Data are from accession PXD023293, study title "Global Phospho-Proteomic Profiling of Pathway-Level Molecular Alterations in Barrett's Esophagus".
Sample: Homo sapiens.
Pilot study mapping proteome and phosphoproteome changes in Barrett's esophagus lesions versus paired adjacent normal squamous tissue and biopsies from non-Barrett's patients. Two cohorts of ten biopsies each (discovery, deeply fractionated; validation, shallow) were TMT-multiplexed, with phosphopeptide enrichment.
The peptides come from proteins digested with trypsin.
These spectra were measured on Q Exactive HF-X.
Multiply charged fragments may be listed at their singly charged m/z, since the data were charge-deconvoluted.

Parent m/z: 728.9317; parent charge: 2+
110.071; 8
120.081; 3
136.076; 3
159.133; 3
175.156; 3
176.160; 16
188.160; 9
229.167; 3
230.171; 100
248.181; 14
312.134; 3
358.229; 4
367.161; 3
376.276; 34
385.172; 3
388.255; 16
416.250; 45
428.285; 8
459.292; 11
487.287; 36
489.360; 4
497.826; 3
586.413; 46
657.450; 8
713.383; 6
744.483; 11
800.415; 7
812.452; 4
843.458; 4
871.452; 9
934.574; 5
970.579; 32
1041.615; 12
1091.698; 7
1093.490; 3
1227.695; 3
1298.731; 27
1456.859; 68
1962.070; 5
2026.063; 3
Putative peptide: (tmt)-QYLFVSNK(tmt)
Match confidence: fairly high, 90%
Other candidates: none in contention
Modified residues: a TMT 6/10/11-plex tag on the N-terminus and a TMT 6/10/11-plex tag on K8 | Elemental formula: C63[13C]8H111N13[15N]2O17 | Mass error: -0.2 ppm | Share of listed intensity explained: 36% | Bonds covered: 2 of 7 | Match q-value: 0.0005 | Species: Homo sapiens | Observed mass: 1455.849 Da | Stretches of unproven order: Y2-N7
Peak assignments:
mz,ion
376.28,y1 +K(tmt)
358.23,b1 +(tmt)-Q
1456.86,p
120.08,imm. F
136.08,imm. Y
230.17,tag ion